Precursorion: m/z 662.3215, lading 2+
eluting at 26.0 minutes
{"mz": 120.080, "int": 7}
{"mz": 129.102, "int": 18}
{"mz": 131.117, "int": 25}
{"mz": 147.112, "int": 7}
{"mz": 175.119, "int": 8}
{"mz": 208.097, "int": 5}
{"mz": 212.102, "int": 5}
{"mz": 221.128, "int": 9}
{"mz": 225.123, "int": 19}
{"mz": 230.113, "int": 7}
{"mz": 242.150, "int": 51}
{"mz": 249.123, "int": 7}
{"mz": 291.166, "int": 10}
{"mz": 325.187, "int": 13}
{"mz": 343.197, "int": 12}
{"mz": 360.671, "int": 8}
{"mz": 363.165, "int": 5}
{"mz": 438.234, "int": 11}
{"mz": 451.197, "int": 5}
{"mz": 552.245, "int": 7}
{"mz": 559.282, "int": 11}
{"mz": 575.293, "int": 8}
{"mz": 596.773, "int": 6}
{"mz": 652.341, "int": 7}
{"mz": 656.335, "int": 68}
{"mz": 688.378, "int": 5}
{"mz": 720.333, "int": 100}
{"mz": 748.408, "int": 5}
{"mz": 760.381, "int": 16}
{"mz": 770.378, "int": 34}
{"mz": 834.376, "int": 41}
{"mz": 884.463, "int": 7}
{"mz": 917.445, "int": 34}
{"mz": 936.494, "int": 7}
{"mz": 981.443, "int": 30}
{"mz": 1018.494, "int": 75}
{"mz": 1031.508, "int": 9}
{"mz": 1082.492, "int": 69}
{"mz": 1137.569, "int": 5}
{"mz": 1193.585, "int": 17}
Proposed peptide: LQTFNPATM[+15.9949]ER, probability 99%
Mods: oxidation on M9 | Chemical formula: C56H90N16O19S | Monoisotopic mass: 1322.6289 Da | Error: -0.3 ppm | Matched intensity: 80% | Cleavages seen: 7 of 10 | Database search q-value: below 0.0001 | Protein: Hypothetical lipoprotein (Fjoh_3314, A5FEP1) | Position in protein: 155-165 | Neutral mass: 1322.628 Da
Peak identities: 720.333 = y6, 1018.494 = y9-CH4SO, 1082.492 = y9, 656.335 = y6-CH4SO, 242.150 = b2, 834.376 = y7, 770.378 = y7-CH4SO, 917.445 = y8-CH4SO, 981.443 = y8, 225.123 = b2-NH3, 325.187 = b3-H2O, 343.197 = b3, 559.282 = y5-CH4SO, 221.128 = internal-TF-CO, 175.119 = y1, 360.671 = y6++, 552.245 = y4, 120.080 = F immonium, 230.113 = internal-QT, 249.123 = internal-TF, 596.773 = y10-H2O++, 212.102 = internal-NP, 363.165 = internal-TFN, 451.197 = y3
Probable second peptide in the scan: KGAETFLHFGSK (2+), giving 147.112 = y1, 291.166 = y3, 438.234 = y4, 575.293 = y5, 688.378 = y6, 884.463 = b8, 936.494 = y8, 1193.585 = y11

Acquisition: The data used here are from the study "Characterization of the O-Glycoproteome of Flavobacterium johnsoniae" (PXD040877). The specimen is from Flavobacterium johnsoniae UW101. Recorded for this sample: strain: UW101; extract: SDS-PAGE gel bands, trypsin digest. Digestion: trypsin. Run on Orbitrap Fusion Lumos.